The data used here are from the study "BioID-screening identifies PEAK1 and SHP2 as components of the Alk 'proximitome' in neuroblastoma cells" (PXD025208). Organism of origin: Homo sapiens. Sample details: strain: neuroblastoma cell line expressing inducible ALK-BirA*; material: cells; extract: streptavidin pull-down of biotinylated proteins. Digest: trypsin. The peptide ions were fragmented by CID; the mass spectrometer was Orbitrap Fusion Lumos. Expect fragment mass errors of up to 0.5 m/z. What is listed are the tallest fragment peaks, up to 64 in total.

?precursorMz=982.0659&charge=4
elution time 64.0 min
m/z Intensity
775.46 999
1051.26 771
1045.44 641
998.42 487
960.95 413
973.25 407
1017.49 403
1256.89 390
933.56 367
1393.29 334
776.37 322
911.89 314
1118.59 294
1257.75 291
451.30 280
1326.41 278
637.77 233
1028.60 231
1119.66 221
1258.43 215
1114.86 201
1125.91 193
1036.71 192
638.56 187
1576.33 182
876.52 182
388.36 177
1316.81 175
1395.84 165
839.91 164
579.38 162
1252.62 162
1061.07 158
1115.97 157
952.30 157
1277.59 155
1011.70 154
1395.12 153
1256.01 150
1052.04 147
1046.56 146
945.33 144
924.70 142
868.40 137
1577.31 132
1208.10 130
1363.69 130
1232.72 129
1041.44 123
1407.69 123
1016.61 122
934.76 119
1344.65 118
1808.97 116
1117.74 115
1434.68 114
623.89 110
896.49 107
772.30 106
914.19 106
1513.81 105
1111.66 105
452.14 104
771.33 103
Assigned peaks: 451.30 y1 +K[+304.2071]; 579.38 y2 +Q; 775.46 y4 +PV; 388.36 y4 2+; 876.52 y5 +T; 933.56 y6 +G; 1326.41 y19 2+; 1061.07 y21 3+ +PK[+304.2071]; 637.77 b6 2+; 839.91 b15 3+; 911.89 b17 3+ +NT; 960.95 b18 3+ +F; 998.42 b19 3+ +L; 1017.49 b20 3+ +G; 1576.33 b21 2+ +T; 1051.26 b21 3+; 1028.60 y7-H2O or y20 3+; 1277.59 y18 2+ or y9-NH3; 452.14 y1 isotope; 776.37 y4 isotope; 934.76 y6 isotope
ID: [+304.2071]-AMHTPK[+304.2071]PAVGEEK[+304.2071]DINTFLGTPVQK[+304.2071], 0.99
Modified residues: a TMTpro tag on the N-terminus, a TMTpro tag on K6, a TMTpro tag on K13 and a TMTpro tag on K25 | Calculated monoisotopic mass: 3924.2289 Da | Bond coverage: 10 of 24 | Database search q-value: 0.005 | Source protein: Proliferation marker protein Ki-67 (MKI67, P46013) | Position in protein: 1781-1805 | Organism: Homo sapiens | Stretches of unproven order: A1-T4, P5-K6, P7-I15, N16-T17, P22-V23